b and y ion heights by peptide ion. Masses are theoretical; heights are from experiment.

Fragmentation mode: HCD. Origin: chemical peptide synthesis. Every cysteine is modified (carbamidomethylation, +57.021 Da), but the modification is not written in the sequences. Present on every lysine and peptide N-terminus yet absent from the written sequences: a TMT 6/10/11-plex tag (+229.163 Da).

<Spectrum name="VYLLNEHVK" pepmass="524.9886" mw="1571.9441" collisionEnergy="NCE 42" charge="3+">
<x>306.71 329.24 371.23 376.28 428.25 475.34 484.79 492.30 549.81 605.39 612.40 718.47 741.45 832.51 855.49 961.56 968.57</x>
<y>250 380 20 999 20 789 10 599 40 509 150 200 30 150 30 100 10</y>
<ion>"y3++" "b1" "y4++" "y1" "y5++" "y2" "y6++" "b2" "b7++" "b3" "y3" "b4" "y4" "b5" "y5" "b6" "y6"</ion>
</Spectrum>

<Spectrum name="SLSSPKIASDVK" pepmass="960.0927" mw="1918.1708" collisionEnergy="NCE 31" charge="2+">
<x>317.20 376.28 430.29 475.34 517.32 590.37 604.35 658.42 677.40 701.94 722.92 745.45 748.44 772.46 802.00 1171.75 1315.83 1402.87 1444.84 1489.90</x>
<y>170 559 220 999 170 120 310 480 110 160 589 200 150 140 150 230 380 140 729 150</y>
<ion>"b1" "y1" "b2" "y2" "b3" "y3" "b4" "y8++" "y4" "y9++" "b10++" "y10++" "y5" "b11++" "y11++" "b7" "y8" "y9" "b10" "y10"</ion>
</Spectrum>

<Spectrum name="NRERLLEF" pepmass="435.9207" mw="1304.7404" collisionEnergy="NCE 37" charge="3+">
<x>166.09 250.66 315.18 344.21 393.23 449.77 506.32 570.84 629.36 677.40 806.44</x>
<y>999 210 88 403 280 105 88 88 88 88 53</y>
<ion>"y1" "b2++" "b3++" "b1" "b4++" "b5++" "b6++" "b7++" "b3" "y5" "y6"</ion>
</Spectrum>

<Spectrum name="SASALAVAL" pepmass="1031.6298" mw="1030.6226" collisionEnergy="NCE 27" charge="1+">
<x>317.20 388.24 475.27 546.31 659.39 730.43 829.50 900.54</x>
<y>30 70 70 240 470 789 999 539</y>
<ion>"b1" "b2" "b3" "b4" "b5" "b6" "b7" "b8"</ion>
</Spectrum>

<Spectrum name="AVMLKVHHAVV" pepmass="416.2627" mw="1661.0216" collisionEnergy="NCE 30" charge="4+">
<x>118.09 217.15 301.21 400.28 413.27 425.25 458.95 482.63 501.33 509.82 515.65 531.32 550.87 562.31 566.36 619.40</x>
<y>180 20 40 130 80 10 559 629 170 30 110 130 240 10 20 999</y>
<ion>"y1" "y2" "b1" "b2" "b7+++" "y4" "b8+++" "b9+++" "b5++" "y7++" "b10+++" "b3" "b6++" "y5" "y8++" "b7++"</ion>
</Spectrum>

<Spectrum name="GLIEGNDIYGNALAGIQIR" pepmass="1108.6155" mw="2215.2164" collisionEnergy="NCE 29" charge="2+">
<x>175.12 287.19 288.20 400.28 416.26 513.36 529.35 586.37 642.40 657.40 699.42 770.49 813.47 841.53 928.49 955.57 1012.59 1041.58 1175.65 1204.64 1261.66 1288.74 1375.71 1403.76 1446.74 1517.81 1559.83 1574.83 1630.86 1687.89 1703.87 1800.97 1816.96 1929.03 1930.04</x>
<y>290 180 70 559 150 589 40 230 669 220 110 130 160 130 999 90 340 390 420 260 80 729 140 150 170 90 170 529 130 70 390 90 180 40 60</y>
<ion>"y1" "b1" "y2" "b2" "y3" "b3" "y4" "y5" "b4" "y6" "b5" "y7" "b6" "y8" "b7" "y9" "y10" "b8" "y11" "b9" "b10" "y12" "b11" "y13" "b12" "y14" "b13" "y15" "b14" "b15" "y16" "b16" "y17" "b17" "y18"</ion>
</Spectrum>

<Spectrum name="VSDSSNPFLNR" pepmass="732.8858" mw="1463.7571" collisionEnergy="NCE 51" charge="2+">
<x>175.12 289.16 329.24 402.25 416.27 531.30 618.33 646.37 705.36 760.41 819.40 916.46 934.47</x>
<y>849 110 430 80 210 999 380 110 370 30 490 30 60</y>
<ion>"y1" "y2" "b1" "y3" "b2" "b3" "b4" "y5" "b5" "y6" "b6" "b7" "y8"</ion>
</Spectrum>

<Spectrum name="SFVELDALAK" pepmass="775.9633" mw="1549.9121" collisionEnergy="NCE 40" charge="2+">
<x>317.20 376.28 447.31 464.27 560.40 563.34 631.43 692.38 746.46 805.47 859.55 920.49 988.59 991.53 1104.61</x>
<y>979 979 719 849 330 569 689 779 290 240 160 999 110 480 130</y>
<ion>"b1" "y1" "y2" "b2" "y3" "b3" "y4" "b4" "y5" "b5" "y6" "b6" "y7" "b7" "b8"</ion>
</Spectrum>